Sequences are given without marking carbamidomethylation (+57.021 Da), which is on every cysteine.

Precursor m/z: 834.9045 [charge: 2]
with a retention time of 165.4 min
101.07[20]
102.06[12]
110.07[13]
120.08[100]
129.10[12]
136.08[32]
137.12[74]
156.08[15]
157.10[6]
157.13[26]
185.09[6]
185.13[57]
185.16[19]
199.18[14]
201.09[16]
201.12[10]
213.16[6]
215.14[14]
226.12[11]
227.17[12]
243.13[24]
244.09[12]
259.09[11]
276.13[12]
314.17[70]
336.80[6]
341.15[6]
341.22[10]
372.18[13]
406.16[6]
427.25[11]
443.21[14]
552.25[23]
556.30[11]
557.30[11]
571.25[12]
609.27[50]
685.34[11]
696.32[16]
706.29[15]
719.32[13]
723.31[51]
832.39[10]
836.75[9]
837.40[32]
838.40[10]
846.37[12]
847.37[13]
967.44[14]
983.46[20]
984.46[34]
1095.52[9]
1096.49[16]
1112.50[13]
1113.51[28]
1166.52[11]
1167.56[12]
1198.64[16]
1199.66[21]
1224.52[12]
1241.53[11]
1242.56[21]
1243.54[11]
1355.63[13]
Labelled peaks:
- y(1) +H, 156.08
- y(3) +NA, 341.15
- y(5) +PN, 552.25
- y(6) +G, 609.27
- y(7) +N, 723.31
- y(9) +FI, 983.46
- y(10) +E, 1112.50
- y(11) +E, 1241.53
- b(2) +LA, 185.13
- b(3) +E, 314.17
- b(4) +L, 427.25
- b(5) +E, 556.30
- b(6) +E, 685.34
- b(7) +F, 832.39
- y(7)-NH3, 706.29
- y(11)-NH3, 1224.52
- a(2), 157.13
- int(AE), 201.09
- int(EL-CO), 215.14
- int(EL), 243.13
- int(EE), 259.09
- int(ELE), 372.18
- int(AELE), 443.21
- imm E, 102.06
- imm H, 110.07
- imm F, 120.08
- b(5) 13C, 557.30
- y(9) 13C, 984.46
- y(10) 13C, 1113.51
Proposed peptide: LAELEEFINGPNNAH isolated at M+1
Confidence in the match: good
Molecular formula: C73H110N20O25
Explained intensity: 57%
Observed mass: 1667.794 Da (M+1 peak)
Residues the ladder does not order: L1-A2, P11-N12, N13-A14

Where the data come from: Material from Homo sapiens was analysed. Fragmentation was carried out by HCD.